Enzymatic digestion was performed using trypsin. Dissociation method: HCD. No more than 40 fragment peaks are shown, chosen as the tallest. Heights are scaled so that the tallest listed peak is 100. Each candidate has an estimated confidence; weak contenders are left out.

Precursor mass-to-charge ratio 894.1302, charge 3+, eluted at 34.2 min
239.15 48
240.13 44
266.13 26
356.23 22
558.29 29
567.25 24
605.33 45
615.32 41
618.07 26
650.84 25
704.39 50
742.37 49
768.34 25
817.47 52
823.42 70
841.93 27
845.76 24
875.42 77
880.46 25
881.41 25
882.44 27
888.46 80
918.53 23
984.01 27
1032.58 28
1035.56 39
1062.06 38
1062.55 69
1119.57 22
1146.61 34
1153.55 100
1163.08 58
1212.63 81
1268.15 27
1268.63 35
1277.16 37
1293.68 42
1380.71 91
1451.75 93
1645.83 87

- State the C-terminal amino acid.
  That is arginine (R).

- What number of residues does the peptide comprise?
  It has 24 residues.

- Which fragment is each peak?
  y5 = 605.33 | y6 = 704.39 | y7 = 817.47 | y8 = 918.53 | y9 = 1032.58 | y10 = 1146.61 | y11 = 1293.68 | y12 = 1380.71 | y13 = 1451.75 | y14 = 1645.83 | y14++ = 823.42 | y17++ = 984.01 | y19++ = 1062.06 | y20++ = 1119.57 | y21++ = 1163.08 | y22++ = 1212.63 | b3 = 356.23 | b5 = 558.29 | b10 = 1035.56 | b11++ = 615.32 | b12++ = 650.84 | y23-NH3++ = 1268.15 | b2-H2O = 239.15 | b2-NH3 = 240.13 | p-NH3+++ = 888.46 | int(H[+57.0215]A) = 266.13 | y19++ isotope = 1062.55

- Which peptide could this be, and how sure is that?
  KQVSDGVAHIH[+57.0215]ASFNNTIVTITDR
Certainty: highly likely